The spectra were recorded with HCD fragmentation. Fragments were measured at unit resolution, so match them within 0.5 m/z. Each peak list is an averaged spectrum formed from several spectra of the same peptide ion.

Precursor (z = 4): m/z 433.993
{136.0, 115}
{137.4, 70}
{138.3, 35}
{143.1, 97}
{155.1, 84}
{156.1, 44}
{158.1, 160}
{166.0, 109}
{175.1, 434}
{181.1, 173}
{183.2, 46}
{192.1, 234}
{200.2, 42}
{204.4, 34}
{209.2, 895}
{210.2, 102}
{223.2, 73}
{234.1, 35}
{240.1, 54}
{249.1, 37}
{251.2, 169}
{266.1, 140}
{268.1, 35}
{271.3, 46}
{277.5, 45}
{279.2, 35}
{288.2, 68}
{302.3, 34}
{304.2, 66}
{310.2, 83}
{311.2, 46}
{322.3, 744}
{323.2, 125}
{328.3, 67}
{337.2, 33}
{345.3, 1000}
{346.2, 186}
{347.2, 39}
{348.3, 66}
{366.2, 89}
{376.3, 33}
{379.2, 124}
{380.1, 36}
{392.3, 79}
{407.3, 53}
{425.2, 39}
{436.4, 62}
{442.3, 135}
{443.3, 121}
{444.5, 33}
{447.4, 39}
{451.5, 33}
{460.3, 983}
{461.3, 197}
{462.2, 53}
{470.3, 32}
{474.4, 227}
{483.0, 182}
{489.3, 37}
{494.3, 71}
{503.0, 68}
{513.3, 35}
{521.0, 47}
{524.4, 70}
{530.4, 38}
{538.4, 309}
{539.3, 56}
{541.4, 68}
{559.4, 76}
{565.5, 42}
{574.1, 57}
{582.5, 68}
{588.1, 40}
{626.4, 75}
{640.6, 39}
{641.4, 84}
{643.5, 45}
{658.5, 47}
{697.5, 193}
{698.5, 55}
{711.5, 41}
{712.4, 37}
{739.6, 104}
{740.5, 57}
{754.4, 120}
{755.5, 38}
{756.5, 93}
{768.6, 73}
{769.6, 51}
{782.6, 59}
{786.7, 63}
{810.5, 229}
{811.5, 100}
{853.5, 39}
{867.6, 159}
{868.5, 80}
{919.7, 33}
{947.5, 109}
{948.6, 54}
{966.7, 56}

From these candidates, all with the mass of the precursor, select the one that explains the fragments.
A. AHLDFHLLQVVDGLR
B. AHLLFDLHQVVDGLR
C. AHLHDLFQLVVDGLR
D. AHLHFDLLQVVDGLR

Candidate B: AHLLFDLHQVVDGLR. The counts of b and y ions that match are 17 for A, 20 for B, 16 for C and 17 for D.

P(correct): 99%
Labelled peaks: 345.3 is y3+ | 460.3 is y4+ | 209.2 is b2+ | 322.3 is b3+ | 175.1 is y1+ | 538.4 is b9++ | 810.5 is b7+ | 474.4 is b8++ | 461.3 is y4+ M+1 | 697.5 is b6+ | 483.0 is b13+++ | 181.1 is a2+ | 158.1 is y1-NH3+ | 442.3 is y4-H2O+ | 947.5 is b8+ | 811.5 is b7+ M+1 | 559.4 is y5+ | 288.2 is y2+ | 582.5 is b5+ | 304.2 is b3-H2O+ | 698.5 is b6+ M+1 | 948.6 is b8+ M+1 | 658.5 is y6+